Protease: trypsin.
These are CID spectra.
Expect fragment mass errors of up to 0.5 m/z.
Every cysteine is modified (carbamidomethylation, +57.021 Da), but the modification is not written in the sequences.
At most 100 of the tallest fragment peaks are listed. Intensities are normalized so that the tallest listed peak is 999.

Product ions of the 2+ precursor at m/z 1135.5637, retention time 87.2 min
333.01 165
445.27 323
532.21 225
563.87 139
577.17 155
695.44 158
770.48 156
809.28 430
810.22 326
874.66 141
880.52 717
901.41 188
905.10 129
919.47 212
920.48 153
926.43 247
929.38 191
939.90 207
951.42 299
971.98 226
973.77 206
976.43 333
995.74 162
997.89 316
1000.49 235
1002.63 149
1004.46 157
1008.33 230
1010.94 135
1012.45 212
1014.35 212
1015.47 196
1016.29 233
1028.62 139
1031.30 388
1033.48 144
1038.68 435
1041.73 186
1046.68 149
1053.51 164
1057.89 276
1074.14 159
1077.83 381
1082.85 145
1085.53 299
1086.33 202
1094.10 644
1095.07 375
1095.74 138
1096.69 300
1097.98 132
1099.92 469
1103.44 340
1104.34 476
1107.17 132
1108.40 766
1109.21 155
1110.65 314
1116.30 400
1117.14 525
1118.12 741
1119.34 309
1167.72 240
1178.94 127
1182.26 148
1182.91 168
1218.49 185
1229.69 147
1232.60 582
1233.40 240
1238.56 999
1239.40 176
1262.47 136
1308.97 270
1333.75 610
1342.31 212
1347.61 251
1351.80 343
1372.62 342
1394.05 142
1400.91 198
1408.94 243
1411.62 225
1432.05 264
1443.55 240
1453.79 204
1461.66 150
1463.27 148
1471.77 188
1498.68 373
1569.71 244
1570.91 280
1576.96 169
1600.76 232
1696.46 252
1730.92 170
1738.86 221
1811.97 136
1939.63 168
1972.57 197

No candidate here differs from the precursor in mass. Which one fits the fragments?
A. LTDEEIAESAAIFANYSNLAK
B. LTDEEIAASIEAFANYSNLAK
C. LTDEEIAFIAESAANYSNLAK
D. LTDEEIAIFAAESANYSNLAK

(C)
The counts of b and y ions that match are 13 for A, 12 for B, 20 for C and 16 for D.

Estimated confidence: 0.99
Peak annotations:
445.27  y4
532.21  y5
695.44  y6
809.28  y7
880.52  y8
901.41  b8-H2O
919.47  b8
920.48  b8 isotope
951.42  y9
1004.46  a9
1028.62  y19++
1038.68  y10
1085.53  b10-H2O
1086.33  b10-H2O isotope
1103.44  b10
1167.72  y11
1232.60  b11
1238.56  y12
1239.40  y12 isotope
1351.80  y13
1372.62  b13-H2O
1443.55  b14-H2O
1461.66  b14
1498.68  y14
1569.71  y15
1570.91  y15 isotope
1738.86  b16
1811.97  y17